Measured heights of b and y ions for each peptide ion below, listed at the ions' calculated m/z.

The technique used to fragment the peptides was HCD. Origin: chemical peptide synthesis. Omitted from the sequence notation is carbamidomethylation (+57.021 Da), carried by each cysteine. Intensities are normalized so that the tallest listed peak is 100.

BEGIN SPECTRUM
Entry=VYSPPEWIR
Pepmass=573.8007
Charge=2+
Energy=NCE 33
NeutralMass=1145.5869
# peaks
  175.119[100] = y1
  263.139[45] = b2
  288.203[11] = y2
  350.171[4] = b3
  350.692[11] = y5(2+)
  399.219[37] = y6(2+)
  447.224[13] = b4
  603.325[8] = y4
  700.378[52] = y5
  797.430[33] = y6
  884.462[59] = y7
  1047.526[9] = y8
END SPECTRUM

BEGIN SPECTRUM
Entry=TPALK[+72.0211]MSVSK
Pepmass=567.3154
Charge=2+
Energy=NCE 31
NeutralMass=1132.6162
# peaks
  147.113[45] = y1
  199.108[35] = b2
  234.145[32] = y2
  270.145[32] = b3
  333.213[4] = y3
  376.205[2] = y6(2+)
  383.229[10] = b4
  401.212[7] = b7(2+)
  420.245[13] = y4
  432.747[2] = y7(2+)
  468.265[3] = y8(2+)
  494.263[4] = b9(2+)
  516.792[100] = y9(2+)
  551.286[28] = y5
  583.345[7] = b5
  714.385[5] = b6
  751.402[49] = y6
  864.486[40] = y7
  900.486[1] = b8
  935.523[38] = y8
  1032.576[12] = y9
END SPECTRUM

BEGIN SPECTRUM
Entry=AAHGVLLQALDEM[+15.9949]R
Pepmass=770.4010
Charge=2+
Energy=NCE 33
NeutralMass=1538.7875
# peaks
  175.119[38] = y1
  280.140[84] = b3
  322.154[15] = y2
  337.162[95] = b4
  436.230[100] = b5
  451.197[22] = y3
  549.314[60] = b6
  566.224[12] = y4
  662.398[26] = b7
  679.308[7] = y5
  699.364[48] = y12(2+)
  750.345[23] = y6
  790.457[14] = b8
  861.494[8] = b9
  878.404[33] = y7
  991.488[51] = y8
  1104.572[62] = y9
  1203.640[23] = y10
  1260.662[51] = y11
END SPECTRUM

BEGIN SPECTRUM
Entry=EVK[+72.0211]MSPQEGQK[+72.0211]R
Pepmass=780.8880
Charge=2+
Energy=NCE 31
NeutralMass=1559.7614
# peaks
  175.119[77] = y1
  229.118[20] = b2
  372.683[2] = b6(2+)
  375.235[21] = y2
  409.212[4] = y6(2+)
  429.234[59] = b3
  457.738[17] = y7(2+)
  501.234[19] = b8(2+)
  503.294[1] = y3
  560.315[51] = y4
  666.832[5] = y10(2+)
  689.358[23] = y5
  716.367[3] = y11(2+)
  817.416[13] = y6
  914.469[100] = y7
  1001.501[45] = y8
  1132.542[12] = y9
END SPECTRUM

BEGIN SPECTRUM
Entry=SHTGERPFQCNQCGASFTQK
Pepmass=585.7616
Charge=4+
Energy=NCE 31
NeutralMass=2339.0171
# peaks
  147.113[100] = y1
  225.098[54] = b2
  275.171[7] = y2
  326.146[5] = b3
  347.502[1] = b9(3+)
  376.219[9] = y3
  383.186[19] = b7(2+)
  456.720[16] = b8(2+)
  520.749[65] = b9(2+)
  523.287[24] = y4
  600.764[20] = b10(2+)
  610.279[2] = y15(3+)
  610.320[36] = y5
  653.293[1] = y16(3+)
  657.786[17] = b11(2+)
  681.357[13] = y6
  689.292[3] = b18(3+)
  721.815[17] = b12(2+)
  738.378[62] = y7
  765.364[12] = b7
  788.338[2] = y13(2+)
  801.830[5] = b13(2+)
  830.341[2] = b14(2+)
  898.409[9] = y8
  1026.467[2] = y9
  1040.491[1] = b9
  1314.564[2] = b11
END SPECTRUM

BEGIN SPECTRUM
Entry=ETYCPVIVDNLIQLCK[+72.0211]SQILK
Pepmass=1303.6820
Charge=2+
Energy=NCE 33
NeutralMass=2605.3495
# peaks
  147.113[100] = y1
  231.098[51] = b2
  260.197[77] = y2
  394.161[62] = b3
  501.340[48] = y4
  588.372[73] = y5
  788.488[60] = y6
END SPECTRUM

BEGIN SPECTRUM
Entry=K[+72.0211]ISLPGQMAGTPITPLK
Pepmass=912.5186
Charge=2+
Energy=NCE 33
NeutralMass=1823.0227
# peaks
  147.113[8] = y1
  314.207[41] = b2
  357.250[28] = y3
  401.239[57] = b3
  458.297[11] = y4
  514.324[5] = b4
  655.860[8] = y13(2+)
  668.434[39] = y6
  712.403[3] = y14(2+)
  769.482[5] = y7
  826.503[16] = y8
  897.540[13] = y9
  1028.581[12] = y10
  1213.661[12] = y12
  1310.714[100] = y13
  1423.798[5] = y14
  1510.830[15] = y15
END SPECTRUM

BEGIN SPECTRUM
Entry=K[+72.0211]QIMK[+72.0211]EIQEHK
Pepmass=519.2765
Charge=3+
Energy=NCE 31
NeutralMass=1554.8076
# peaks
  147.113[100] = y1
  271.140[58] = y4(2+)
  284.172[28] = y2
  327.682[4] = y5(2+)
  329.182[54] = b2
  392.203[9] = y6(2+)
  413.214[24] = y3
  442.266[49] = b3
  451.736[4] = b6(2+)
  492.261[15] = y7(2+)
  557.782[22] = y8(2+)
  573.307[24] = b4
  614.324[9] = y9(2+)
  654.357[45] = y5
  678.353[3] = y10(2+)
  705.358[6] = b10(2+)
  773.423[6] = b5
  783.400[22] = y6
  902.465[6] = b6
  983.516[10] = y7
  1114.556[1] = y8
END SPECTRUM

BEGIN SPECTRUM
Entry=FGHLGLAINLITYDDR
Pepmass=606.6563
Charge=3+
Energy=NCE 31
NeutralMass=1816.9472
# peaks
  175.119[75] = y1
  290.146[65] = y2
  342.156[3] = b3
  405.173[15] = y3
  455.240[3] = b4
  462.259[12] = b9(2+)
  512.262[5] = b5
  518.801[21] = b10(2+)
  568.236[25] = y4
  597.312[8] = y10(2+)
  625.346[4] = b6
  669.284[100] = y5
  682.364[5] = y12(2+)
  696.383[26] = b7
  782.368[44] = y6
  809.467[13] = b8
  895.452[18] = y7
  923.510[36] = b9
  1036.594[11] = b10
END SPECTRUM

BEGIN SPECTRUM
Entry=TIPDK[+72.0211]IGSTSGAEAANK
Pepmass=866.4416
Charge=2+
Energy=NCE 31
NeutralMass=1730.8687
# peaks
  147.113[10] = y1
  215.139[17] = b2
  261.156[13] = y2
  312.192[1] = b3
  332.193[13] = y3
  403.230[10] = y4
  532.273[8] = y5
  565.290[1] = b11(2+)
  627.335[4] = b5
  653.336[2] = y13(2+)
  660.331[12] = y7
  710.849[3] = y14(2+)
  740.419[1] = b6
  747.363[18] = y8
  759.376[98] = y15(2+)
  815.918[2] = y16(2+)
  848.411[15] = y9
  935.443[10] = y10
  992.464[100] = y11
  1072.552[1] = b10
  1105.548[38] = y12
  1305.664[12] = y13
  1329.653[1] = b13
  1420.691[13] = y14
  1517.744[14] = y15
END SPECTRUM

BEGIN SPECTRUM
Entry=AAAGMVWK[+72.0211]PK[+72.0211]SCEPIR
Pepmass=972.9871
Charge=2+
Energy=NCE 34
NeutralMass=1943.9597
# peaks
  143.081[19] = b2
  175.119[100] = y1
  214.119[19] = b3
  271.140[29] = b4
  288.203[18] = y2
  385.256[40] = y3
  402.181[40] = b5
  501.249[20] = b6
END SPECTRUM